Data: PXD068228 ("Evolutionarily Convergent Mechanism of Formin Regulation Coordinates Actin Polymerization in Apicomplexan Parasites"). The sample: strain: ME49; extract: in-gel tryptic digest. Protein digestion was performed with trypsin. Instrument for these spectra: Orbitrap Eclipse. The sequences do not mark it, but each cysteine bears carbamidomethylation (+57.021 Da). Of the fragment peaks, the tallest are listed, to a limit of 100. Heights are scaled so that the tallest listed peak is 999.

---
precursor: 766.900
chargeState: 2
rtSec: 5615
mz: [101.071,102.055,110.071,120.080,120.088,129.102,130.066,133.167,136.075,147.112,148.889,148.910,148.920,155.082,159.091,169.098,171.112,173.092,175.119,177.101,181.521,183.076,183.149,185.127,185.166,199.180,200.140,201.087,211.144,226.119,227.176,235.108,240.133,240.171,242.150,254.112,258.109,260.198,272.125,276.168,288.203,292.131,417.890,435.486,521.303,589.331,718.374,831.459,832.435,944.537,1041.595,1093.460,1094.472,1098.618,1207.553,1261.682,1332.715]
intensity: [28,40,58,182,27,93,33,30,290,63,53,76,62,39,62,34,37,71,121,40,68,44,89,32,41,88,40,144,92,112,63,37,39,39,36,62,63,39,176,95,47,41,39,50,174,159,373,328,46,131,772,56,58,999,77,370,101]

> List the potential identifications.
EAAYGPLLEALETR [firm]

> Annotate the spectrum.
a1+ 102.055
imm. Y 136.075
GP internal 155.082
a2+ 173.092
y1+ 175.119
b2-H2O+ 183.076
PL-CO internal 183.149
AL internal 185.127
LL-CO internal 199.180
b2+ 201.087
PL internal 211.144
LL internal 227.176
AY internal 235.108
b3-H2O+ 254.112
b3+ 272.125
y2+ 276.168
AYG internal 292.131
y9++ 521.303
y5+ 589.331
y6+ 718.374
y7+ 831.459
y8+ 944.537
y9+ 1041.595
y10+ 1098.618
y11+ 1261.682
y12+ 1332.715

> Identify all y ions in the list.
y1, y2, y5, y6, y7, y8, y9, y10, y11 and y12.

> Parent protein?
carnosine N-methyltransferase (TGME49_241150, A0A125YMU7), residues 339 to 352.

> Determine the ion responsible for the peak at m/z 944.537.
The peak at m/z 944.537 is y8+: the last 8 residues (LLEALETR), charge 1+.